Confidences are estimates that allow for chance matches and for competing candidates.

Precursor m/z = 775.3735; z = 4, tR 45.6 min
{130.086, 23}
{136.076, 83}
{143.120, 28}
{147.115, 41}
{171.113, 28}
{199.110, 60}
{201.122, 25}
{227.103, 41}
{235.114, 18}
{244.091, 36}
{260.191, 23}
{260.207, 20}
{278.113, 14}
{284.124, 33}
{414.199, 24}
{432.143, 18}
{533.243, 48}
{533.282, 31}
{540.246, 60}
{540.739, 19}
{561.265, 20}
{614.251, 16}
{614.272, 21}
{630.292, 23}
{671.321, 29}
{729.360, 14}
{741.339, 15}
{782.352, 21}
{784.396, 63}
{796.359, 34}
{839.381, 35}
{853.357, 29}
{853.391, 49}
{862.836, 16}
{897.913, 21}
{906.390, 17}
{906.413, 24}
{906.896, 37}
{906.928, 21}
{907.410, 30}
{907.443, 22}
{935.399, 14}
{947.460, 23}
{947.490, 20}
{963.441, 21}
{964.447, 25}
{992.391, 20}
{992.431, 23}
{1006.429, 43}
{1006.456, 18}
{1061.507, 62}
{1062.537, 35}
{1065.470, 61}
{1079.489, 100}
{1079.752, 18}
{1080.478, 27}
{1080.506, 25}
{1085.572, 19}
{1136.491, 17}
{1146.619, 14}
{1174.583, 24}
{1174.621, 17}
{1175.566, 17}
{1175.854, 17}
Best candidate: GDNREVLYNIISGTSM[+15.9949]SC[+57.0215]PHASGAAAYIK [fairly confident]
PTMs: oxidation on M16 and carbamidomethylation on C18
Chemical formula: C131H208N38O45S2
Calculated monoisotopic mass: 3097.4597 Da
Bonds covered: 9 of 28
Observed mass: 3097.465 Da
Residues the ladder does not order: G1-V6, S12-C18, P19-Y27
Fragment assignments: 136.076 is imm. Y, 784.396 is b7, 1061.507 is b9, 147.115 is y1, 671.321 is b6, 906.413 is y18++, 1174.583 is b10, 947.460 is b8, 130.086 is y1-NH3, 260.191 is y2, 907.443 is y18++ 13C2, 897.913 is y18-NH3++, 906.928 is y18++ 13C, 1085.572 is y11, 278.113 is b5-NH3++

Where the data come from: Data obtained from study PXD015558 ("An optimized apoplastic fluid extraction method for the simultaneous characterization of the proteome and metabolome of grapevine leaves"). Taxonomy: Vitis vinifera. Recorded for this sample: material: leaf apoplastic fluid; extract: apoplastic proteins, methanol/ammonium acetate precipitated, in-gel trypsin digest. Proteins were proteolysed with trypsin. The data come from TripleTOF 6600.